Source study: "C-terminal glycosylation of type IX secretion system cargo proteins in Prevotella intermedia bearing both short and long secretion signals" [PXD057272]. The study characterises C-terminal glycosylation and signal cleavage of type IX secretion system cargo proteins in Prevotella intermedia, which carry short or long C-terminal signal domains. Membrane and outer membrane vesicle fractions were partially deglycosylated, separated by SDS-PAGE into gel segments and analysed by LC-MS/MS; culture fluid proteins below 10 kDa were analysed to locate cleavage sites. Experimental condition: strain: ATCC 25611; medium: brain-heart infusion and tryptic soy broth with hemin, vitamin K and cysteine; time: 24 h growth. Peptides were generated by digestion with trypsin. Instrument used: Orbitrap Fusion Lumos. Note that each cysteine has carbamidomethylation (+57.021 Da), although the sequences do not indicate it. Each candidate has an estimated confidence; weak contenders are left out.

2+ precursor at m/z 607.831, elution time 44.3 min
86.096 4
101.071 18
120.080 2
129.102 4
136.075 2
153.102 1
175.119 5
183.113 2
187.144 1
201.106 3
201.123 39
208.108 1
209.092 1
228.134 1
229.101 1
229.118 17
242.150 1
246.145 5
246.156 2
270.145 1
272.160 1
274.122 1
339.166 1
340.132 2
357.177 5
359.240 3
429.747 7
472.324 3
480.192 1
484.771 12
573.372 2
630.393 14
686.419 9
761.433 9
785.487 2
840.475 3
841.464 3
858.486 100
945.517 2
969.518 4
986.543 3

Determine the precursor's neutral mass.
1213.647 Da; that is (m/z − 1.00728) times 2.

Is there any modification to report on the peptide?
Nope.

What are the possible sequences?
* DLQPMGTLLAR - 0.99

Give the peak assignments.
175.119: y1, 246.156: y2, 359.240: y3, 472.324: y4, 573.372: y5, 630.393: y6, 761.433: y7, 858.486: y8, 429.747: y8++, 986.543: y9, 229.118: b2, 357.177: b3, 840.475: y8-H2O, 841.464: y8-NH3, 484.771: y9-H2O++, 339.166: b3-H2O, 201.123: a2, 201.106: internal PM-CO, 229.101: internal PM, 242.150: internal LQ, 272.160: internal GTL, 86.096: L/I immonium, 101.071: Q immonium